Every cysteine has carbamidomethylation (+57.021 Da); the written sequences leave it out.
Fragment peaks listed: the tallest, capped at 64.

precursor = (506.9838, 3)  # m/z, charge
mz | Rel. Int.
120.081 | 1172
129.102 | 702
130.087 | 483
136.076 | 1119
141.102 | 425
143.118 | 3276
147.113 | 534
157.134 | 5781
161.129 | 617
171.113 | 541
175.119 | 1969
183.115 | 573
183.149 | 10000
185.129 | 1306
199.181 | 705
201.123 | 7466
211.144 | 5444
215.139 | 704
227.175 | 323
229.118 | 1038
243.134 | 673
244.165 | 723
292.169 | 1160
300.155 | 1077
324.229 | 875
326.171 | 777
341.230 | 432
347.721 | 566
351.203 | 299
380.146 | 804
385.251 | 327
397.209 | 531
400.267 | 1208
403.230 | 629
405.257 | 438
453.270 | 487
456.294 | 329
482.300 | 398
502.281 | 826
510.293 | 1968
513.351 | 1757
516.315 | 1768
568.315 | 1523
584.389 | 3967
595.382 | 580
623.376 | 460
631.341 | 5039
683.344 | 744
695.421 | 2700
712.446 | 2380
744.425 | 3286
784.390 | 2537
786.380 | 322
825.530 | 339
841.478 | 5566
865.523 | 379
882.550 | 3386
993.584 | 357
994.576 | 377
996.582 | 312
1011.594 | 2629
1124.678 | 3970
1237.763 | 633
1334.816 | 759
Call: ALPIIEGLQAIRPK 99%
Mods: none
Calculated monoisotopic mass: 1517.9293 Da
Bonds covered: 12 of 13
Labelled peaks: 147.11 y1, 244.17 y2, 400.27 y3, 513.35 y4, 584.39 y5, 712.45 y6, 825.53 y7, 882.55 y8, 1011.59 y9, 1124.68 y10, 1237.76 y11, 1334.82 y12, 185.13 b2, 129.10 y1-H2O, 130.09 y1-NH3, 695.42 y6-NH3, 865.52 y8-NH3, 993.58 y9-H2O, 994.58 y9-NH3, 157.13 a2, 300.16 IEG internal, 324.23 LPI internal, 341.23 AIR internal, 453.27 PIIE internal, 510.29 PIIEG internal, 623.38 PIIEGL internal

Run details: The study's record names Spodoptera frugiperda and Trichoplusia ni. The sample: strain: Sf21; material: cells; extract: tryptic peptides, high pH reversed-phase prefractionated; method: MaxQuant Andromeda peak list, HCD FTMS. The proteins had been digested by trypsin. Fragment peaks have been charge-reduced to 1+ wherever their charge could be determined.